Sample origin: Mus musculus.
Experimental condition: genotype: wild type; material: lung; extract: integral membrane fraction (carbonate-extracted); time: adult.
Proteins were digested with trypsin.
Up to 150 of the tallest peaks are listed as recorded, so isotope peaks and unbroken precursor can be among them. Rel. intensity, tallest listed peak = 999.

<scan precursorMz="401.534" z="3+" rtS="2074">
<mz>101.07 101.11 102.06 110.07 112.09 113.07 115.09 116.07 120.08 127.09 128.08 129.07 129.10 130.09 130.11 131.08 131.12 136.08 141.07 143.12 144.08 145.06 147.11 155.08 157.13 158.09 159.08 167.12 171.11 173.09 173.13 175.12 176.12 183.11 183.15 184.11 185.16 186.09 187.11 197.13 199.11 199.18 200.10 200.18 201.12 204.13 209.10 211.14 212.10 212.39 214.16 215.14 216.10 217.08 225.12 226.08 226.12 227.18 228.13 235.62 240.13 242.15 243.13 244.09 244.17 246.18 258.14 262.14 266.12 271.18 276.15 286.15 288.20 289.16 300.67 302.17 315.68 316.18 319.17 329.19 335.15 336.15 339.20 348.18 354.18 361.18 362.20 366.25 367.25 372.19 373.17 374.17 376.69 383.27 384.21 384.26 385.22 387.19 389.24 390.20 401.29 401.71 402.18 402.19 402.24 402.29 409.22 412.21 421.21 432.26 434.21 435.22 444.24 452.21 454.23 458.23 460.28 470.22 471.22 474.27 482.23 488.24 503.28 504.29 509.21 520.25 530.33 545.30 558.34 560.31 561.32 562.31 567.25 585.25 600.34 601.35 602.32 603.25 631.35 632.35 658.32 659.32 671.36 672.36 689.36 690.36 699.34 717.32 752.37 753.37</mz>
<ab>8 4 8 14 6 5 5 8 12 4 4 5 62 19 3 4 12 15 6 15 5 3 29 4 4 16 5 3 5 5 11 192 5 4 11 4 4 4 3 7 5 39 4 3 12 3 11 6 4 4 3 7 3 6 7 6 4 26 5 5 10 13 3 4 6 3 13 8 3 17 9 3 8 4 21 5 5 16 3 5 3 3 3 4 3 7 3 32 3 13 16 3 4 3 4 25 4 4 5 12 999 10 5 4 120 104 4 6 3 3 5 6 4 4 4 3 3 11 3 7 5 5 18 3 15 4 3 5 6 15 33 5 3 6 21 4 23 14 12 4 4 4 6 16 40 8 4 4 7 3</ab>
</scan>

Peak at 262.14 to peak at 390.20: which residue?
The spacing comes out at 128.06. That corresponds to glutamine (Q), residue mass 128.06.

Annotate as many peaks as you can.
- 147.11: y1 +K
- 262.14: y2 +D
- 390.20: y3 +Q
- 503.28: y4 +L
- 600.34: y5 +P
- 300.67: y5++
- 258.14: b2 +KE
- 387.19: b3 +E
- 488.24: b4 +T
- 129.10: y1-H2O
- 130.09: y1-NH3
- 372.19: y3-H2O
- 373.17: y3-NH3
- 240.13: b2-H2O
- 470.22: b4-H2O
- 235.62: b4-H2O++
- 585.25: b5-H2O
- 101.11: a1
- 101.07: imm(Q)
- 102.06: imm(E)
- 130.11: y1-H2O isotope
- 374.17: y3-NH3 isotope
- 504.29: y4 isotope

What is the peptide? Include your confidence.
KEETDPLQDK
Conf.: firm, 99%
Also possible: -

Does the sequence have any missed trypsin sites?
1 (after K1).

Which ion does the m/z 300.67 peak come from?
The peak at m/z 300.67 comes from y5++, that is, the last 5 residues (PLQDK), charge 2+.